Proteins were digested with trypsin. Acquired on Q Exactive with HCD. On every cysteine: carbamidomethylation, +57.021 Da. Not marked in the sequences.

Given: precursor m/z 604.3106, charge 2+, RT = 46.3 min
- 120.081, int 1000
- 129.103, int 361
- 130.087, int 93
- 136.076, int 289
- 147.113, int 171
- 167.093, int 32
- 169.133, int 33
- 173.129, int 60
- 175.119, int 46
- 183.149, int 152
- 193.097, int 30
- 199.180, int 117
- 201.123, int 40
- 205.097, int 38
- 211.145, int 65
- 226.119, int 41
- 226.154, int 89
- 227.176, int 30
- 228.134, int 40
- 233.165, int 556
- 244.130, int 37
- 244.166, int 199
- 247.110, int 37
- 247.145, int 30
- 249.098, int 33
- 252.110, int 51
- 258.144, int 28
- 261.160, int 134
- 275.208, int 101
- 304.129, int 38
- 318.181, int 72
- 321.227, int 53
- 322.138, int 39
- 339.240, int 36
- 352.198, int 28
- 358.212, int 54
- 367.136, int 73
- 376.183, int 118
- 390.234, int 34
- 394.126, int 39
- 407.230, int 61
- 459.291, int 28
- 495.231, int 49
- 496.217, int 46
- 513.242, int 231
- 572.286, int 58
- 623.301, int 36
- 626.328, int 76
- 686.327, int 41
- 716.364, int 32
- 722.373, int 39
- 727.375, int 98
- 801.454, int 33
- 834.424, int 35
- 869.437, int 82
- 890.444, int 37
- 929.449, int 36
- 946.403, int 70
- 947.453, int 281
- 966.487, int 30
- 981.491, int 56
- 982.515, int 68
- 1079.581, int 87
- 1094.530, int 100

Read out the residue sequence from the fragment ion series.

Given a precursor m/z of 604.3106 and a charge of 2+, the neutral mass equals 1206.607 Da.

With water plus a proton (19.018) as the starting point, the y ladder from the C-terminus reads:
y1 147.113: +128.095 = K
y3 376.183: +229.070 = perhaps D + N (order unknown)
y4 513.242: +137.059 = H
y5 626.328: +113.086 = L/I
y6 727.375: +101.047 = T
y7 890.444: +163.069 = Y
y8 947.453: +57.009 = G
y9 1094.530: +147.077 = F
Step from the last y ion to MH+: 113.08 = L/I

b ladder as read from the N-terminus, with a proton (1.007) as the base:
b2 261.160: +260.153 = perhaps F + L/I (order unknown)
b3 318.181: +57.021 = G

Partial sequence: LFGYTLH[229.070 Da]K. L = Leu or Ile.

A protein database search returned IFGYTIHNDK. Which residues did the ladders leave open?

Gap 229.070 -> ND (229.070)
Total: 1206.603 Da calculated, 1206.607 Da from the precursor.

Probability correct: 0.99
What each peak is:
m/z 120.08: imm(F)
m/z 129.10: y1-H2O
m/z 130.09: y1-NH3
m/z 136.08: imm(Y)
m/z 147.11: y1
m/z 205.10: internal FG
m/z 233.17: a2
m/z 244.13: y2-H2O
m/z 252.11: internal HN
m/z 261.16: b2
m/z 304.13: internal GYT-H2O
m/z 318.18: b3
m/z 322.14: internal GYT
m/z 352.20: internal TIH
m/z 367.14: internal HND
m/z 376.18: y3
m/z 495.23: y4-H2O
m/z 496.22: y4-NH3
m/z 513.24: y4
m/z 626.33: y5
m/z 727.38: y6
m/z 890.44: y7
m/z 929.45: b8-NH3
m/z 947.45: y8
m/z 1094.53: y9